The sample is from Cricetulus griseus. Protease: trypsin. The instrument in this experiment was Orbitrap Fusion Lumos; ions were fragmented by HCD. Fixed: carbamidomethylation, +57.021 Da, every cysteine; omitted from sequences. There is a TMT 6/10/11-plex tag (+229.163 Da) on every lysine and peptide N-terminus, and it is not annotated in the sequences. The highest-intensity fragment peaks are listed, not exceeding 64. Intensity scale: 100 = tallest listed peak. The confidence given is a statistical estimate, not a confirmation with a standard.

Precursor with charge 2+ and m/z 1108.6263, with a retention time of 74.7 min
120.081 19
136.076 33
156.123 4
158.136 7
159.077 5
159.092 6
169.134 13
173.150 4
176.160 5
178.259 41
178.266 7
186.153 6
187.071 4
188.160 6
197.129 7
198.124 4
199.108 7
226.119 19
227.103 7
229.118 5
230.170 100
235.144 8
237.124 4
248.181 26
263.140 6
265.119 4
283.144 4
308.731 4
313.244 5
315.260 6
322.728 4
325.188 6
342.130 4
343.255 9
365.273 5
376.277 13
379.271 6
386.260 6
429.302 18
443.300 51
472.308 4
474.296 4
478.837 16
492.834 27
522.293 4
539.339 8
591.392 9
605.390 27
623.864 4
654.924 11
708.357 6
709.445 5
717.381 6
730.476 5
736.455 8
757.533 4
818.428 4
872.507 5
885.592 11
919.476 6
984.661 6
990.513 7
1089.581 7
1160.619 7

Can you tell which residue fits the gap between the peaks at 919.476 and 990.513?
Delta = 71.037; match: alanine (A) (residue mass 71.037).

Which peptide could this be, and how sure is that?
LMNETTAVALAYGIYK (confidence 99%)

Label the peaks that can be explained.
376.277 = y1+ +K, 539.339 = y2+ +Y, 709.445 = y4+ +GI, 872.507 = y5+ +Y, 343.255 = b1+ +L, 474.296 = b2+ +M, 717.381 = b4+ +NE, 818.428 = b5+ +T, 919.476 = b6+ +T, 990.513 = b7+ +A, 1089.581 = b8+ +V, 1160.619 = b9+ +A, 315.260 = a1+, 136.076 = Y immonium, 230.170 = cleaved tag

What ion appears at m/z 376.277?
The identity of the m/z 376.277 peak is y1+: the last residue (K), charge 1+.

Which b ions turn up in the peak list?
b1, b2, b4, b5, b6, b7, b8 and b9.

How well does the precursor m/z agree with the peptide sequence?
By calculation the m/z is 1108.6237, which means an error of +2.4 ppm.